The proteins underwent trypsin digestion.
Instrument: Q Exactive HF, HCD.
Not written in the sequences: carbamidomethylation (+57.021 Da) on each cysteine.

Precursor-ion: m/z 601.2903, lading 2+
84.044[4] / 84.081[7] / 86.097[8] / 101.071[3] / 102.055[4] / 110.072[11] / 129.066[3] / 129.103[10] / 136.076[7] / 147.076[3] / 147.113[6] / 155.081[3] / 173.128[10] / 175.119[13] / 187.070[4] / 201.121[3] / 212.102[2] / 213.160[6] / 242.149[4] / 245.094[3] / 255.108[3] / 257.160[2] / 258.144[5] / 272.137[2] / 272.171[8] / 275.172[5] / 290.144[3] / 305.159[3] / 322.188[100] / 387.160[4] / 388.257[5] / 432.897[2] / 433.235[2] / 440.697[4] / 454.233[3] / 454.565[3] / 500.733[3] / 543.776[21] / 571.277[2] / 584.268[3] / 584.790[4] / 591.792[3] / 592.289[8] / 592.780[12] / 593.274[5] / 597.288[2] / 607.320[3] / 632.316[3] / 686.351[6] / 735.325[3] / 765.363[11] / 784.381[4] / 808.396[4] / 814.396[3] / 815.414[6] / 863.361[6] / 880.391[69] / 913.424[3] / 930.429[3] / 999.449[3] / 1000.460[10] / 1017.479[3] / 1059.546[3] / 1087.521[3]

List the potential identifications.
DRDAHAVDFR (confidence 0.99)

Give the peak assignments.
H immonium	110.07
y1	175.12
internal DA	187.07
b2-NH3	255.11
b2	272.14
y2-NH3	305.16
y2	322.19
b3	387.16
b8²⁺	440.70
y9²⁺	543.78
precursor-H2O²⁺	592.29
precursor-NH3²⁺	592.78
y5	607.32
b7	765.36
y7	815.41
b8-NH3	863.36
b8	880.39
y8-NH3	913.42